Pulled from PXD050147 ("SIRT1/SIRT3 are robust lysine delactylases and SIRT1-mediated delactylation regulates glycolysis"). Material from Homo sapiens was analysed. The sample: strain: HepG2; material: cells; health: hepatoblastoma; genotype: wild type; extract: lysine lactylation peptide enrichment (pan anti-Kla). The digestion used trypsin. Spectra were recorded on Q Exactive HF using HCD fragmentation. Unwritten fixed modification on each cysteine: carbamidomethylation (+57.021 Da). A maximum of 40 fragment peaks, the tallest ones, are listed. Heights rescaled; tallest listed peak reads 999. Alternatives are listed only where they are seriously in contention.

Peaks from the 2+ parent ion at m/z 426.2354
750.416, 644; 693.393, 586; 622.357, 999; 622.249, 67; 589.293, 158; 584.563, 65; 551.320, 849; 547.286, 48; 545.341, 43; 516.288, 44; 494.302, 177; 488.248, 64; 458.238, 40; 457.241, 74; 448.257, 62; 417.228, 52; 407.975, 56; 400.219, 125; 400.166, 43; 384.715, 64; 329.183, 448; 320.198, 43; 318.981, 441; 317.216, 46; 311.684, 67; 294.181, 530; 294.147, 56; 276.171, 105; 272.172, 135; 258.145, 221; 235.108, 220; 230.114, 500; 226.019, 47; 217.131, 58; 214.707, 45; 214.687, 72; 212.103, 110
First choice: TGAAGK(lac)FK (90%)
Mods: lactylation on K6; Molecular formula: C38H62N10O12; Calculated monoisotopic mass: 850.4549 Da; Mass error: +1.6 ppm; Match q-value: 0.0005; Protein: Flap endonuclease 1 (FEN1, P39748); Protein positions: 370-377; Neutral mass: 850.456 Da; Order not fixed by the main ion series: F7-K8
Explained peaks:
750.416, 644 "y7"; 693.393, 586 "y6"; 622.357, 999 "y5"; 622.249, 67 "?"; 589.293, 158 "?"; 584.563, 65 "?"; 551.320, 849 "y4"; 547.286, 48 "?"; 545.341, 43 "?"; 516.288, 44 "?"; 494.302, 177 "y3"; 488.248, 64 "?"; 458.238, 40 "?"; 457.241, 74 "?"; 448.257, 62 "?"; 417.228, 52 "parent-18^2"; 407.975, 56 "?"; 400.219, 125 "AAGK(lac) internal"; 400.166, 43 "?"; 384.715, 64 "?"; 329.183, 448 "AGK(lac) internal"; 320.198, 43 "?"; 318.981, 441 "?"; 317.216, 46 "?"; 311.684, 67 "y5^2"; 294.181, 530 "y2"; 294.147, 56 "?"; 276.171, 105 "y2-18"; 272.172, 135 "?"; 258.145, 221 "GK(lac) internal"; 235.108, 220 "?"; 230.114, 500 "b3"; 226.019, 47 "?"; 217.131, 58 "?"; 214.707, 45 "?"; 214.687, 72 "?"; 212.103, 110 "b3-18"